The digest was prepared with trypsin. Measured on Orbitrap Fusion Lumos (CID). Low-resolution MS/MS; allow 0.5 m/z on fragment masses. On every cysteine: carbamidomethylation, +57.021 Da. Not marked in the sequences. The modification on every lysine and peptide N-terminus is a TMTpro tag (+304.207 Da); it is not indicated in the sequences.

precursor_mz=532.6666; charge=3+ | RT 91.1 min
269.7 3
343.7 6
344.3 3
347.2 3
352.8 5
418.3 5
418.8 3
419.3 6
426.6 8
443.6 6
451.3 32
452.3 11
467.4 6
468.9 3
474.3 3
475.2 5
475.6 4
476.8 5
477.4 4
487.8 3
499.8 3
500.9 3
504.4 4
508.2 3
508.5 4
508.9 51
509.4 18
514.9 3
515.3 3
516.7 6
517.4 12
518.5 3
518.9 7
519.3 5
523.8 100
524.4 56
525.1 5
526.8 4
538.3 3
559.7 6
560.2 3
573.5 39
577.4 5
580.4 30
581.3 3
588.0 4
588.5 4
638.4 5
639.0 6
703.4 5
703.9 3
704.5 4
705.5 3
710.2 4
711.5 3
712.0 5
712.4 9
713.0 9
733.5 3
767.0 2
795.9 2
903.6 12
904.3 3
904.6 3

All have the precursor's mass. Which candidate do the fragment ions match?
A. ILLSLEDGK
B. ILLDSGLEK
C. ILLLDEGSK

B, peptide ILLDSGLEK.

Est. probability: 98%
Fragment assignments:
418.3 b(1)
451.3 y(1)
508.9 b(7)^2
524.4 y(7)-H2O^2
573.5 b(8)^2
580.4 y(2)
581.3 y(2)+i
903.6 b(6)